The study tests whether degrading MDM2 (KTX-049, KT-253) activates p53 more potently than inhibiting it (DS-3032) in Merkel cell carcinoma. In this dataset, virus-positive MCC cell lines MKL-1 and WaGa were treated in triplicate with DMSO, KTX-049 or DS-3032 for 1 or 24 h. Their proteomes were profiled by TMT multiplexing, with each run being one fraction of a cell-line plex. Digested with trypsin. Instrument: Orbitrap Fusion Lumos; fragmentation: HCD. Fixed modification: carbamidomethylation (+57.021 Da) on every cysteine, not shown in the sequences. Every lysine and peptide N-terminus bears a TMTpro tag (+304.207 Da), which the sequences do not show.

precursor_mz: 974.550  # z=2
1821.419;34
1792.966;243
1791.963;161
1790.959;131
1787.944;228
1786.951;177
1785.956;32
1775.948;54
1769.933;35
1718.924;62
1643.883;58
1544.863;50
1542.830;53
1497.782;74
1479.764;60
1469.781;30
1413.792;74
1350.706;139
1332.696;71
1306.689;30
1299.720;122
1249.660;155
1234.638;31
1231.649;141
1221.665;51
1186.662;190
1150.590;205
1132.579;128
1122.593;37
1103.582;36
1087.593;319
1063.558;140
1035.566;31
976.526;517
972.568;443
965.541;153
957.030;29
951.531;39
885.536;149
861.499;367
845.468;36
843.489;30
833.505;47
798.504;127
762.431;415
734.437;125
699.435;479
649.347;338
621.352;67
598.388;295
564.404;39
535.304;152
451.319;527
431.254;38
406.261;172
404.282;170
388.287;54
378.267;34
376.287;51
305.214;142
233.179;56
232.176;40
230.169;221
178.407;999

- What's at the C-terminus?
  Lysine, K.

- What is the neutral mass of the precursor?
  Applying (m/z − 1.00728) × 2 yields 1947.085 Da.

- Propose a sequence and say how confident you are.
  TENLVDSSVTFK
Posterior probability: 99%

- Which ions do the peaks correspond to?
  - 305.21: whole tag
- 378.27: a1
- 406.26: b1
- 451.32: y1
- 535.30: b2
- 598.39: y2
- 621.35: a3
- 649.35: b3
- 699.44: y3
- 734.44: a4
- 762.43: b4
- 798.50: y4
- 833.51: a5
- 843.49: b5-H2O
- 861.50: b5
- 885.54: y5
- 965.54: precursor-H2O²⁺
- 972.57: y6
- 976.53: b6
- 1035.57: a7
- 1063.56: b7
- 1087.59: y7
- 1122.59: a8
- 1132.58: b8-H2O
- 1150.59: b8
- 1186.66: y8
- 1221.67: a9
- 1231.65: b9-H2O
- 1249.66: b9
- 1332.70: b10-H2O
- 1350.71: b10
- 1413.79: y10
- 1469.78: a11
- 1479.76: b11-H2O
- 1497.78: b11
- 1542.83: y11

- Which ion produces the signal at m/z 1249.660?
  m/z 1249.660 represents b9, namely the first 9 residues (TENLVDSSV), charge 1+.

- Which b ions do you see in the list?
  b1, b2, b3, b4, b5, b6, b7, b8, b9, b10 and b11.

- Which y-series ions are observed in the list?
  y1, y2, y3, y4, y5, y6, y7, y8, y10 and y11.

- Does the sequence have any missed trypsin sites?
  No missed sites.